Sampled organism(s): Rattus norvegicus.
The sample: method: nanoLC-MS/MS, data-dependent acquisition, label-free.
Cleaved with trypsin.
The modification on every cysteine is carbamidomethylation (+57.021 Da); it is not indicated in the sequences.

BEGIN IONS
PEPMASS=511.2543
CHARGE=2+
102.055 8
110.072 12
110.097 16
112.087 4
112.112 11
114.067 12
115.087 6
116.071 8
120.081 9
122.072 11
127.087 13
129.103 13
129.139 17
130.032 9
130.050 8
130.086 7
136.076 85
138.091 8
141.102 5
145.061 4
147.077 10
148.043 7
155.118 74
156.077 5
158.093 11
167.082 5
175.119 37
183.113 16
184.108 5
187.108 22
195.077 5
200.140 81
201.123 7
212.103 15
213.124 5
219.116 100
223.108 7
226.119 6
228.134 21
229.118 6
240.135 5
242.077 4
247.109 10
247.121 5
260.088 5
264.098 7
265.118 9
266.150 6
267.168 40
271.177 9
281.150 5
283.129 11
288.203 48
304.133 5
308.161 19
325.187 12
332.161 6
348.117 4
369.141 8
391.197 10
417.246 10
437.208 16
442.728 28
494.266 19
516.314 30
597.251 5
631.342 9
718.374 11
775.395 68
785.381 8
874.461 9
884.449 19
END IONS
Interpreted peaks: 102.06 = imm(E) | 112.09 = imm(R-NH3) | 158.09 = y1-NH3 | 175.12 = y1 | 183.11 = b2-CH4SO | 219.12 = a2 | 240.14 = b3-CH4SO | 242.08 = int GSD-H2O | 247.11 = b2 | 260.09 = int GSD | 271.18 = y2-NH3 | 288.20 = y2 | 304.13 = b3 | 417.25 = y3 | 516.31 = y4 | 631.34 = y5 | 718.37 = y6 | 775.40 = y7 | 874.46 = y8
Best candidate: M(ox)VGSDVELR
Probability correct: 0.99
Elemental formula: C41H72N12O16S | Calculated monoisotopic mass: 1020.4910 Da | Share of listed intensity explained: 34% | Bond coverage: 8 of 8 | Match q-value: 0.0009 | Order taken from the database: none